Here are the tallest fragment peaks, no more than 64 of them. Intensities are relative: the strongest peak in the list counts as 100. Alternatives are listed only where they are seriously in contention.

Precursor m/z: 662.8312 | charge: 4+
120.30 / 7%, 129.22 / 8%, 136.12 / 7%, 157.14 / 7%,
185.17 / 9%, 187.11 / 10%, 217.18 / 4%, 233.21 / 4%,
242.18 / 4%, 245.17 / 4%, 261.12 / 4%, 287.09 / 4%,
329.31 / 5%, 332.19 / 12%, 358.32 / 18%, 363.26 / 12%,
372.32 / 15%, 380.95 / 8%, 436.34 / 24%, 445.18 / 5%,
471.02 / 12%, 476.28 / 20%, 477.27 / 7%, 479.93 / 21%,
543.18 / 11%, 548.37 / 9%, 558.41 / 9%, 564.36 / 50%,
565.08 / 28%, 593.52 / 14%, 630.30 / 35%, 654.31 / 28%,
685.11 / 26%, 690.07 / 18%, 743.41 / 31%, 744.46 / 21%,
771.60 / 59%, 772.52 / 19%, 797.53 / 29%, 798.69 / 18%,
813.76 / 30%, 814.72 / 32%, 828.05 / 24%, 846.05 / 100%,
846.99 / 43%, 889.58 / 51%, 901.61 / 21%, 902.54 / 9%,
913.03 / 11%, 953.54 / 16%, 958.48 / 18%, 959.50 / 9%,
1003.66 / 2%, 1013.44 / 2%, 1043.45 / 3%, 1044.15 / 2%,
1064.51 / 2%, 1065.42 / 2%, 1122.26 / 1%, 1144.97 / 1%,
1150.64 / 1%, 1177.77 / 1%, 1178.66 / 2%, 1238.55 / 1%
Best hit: TARPFGIQSPGTSQIEQSPM[Oxidation]MGRR
Match confidence: weak
Could also be: TARPFGIQSPGTSQIEQSPMM[Oxidation]GRR [very weak]
Protein: Synaptopodin (Synpo, Q8CC35)
Fragment ions for the first candidate: 797.53 y14++ | 846.05 y15++ | 564.36 y15+++ | 889.58 y16++ | 593.52 y16+++ | 953.54 y17++ | 329.31 b3 | 287.09 b5++ | 630.30 b6 | 743.41 b7 | 372.32 b7++ | 436.34 b8++ | 958.48 b9 | 479.93 b9++ | 771.60 b15++ | 157.14 y1-H2O | 120.30 immonium F | 959.50 b9 iso1

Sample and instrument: The biological source of the sample is Mus musculus. Recorded for this sample: strain: Swiss; material: brain synaptic membrane fraction; time: postnatal day 15. Enzyme used for proteolysis: trypsin. Measured on Orbitrap Fusion (HCD). MS2 resolution: low (0.5 m/z tolerance).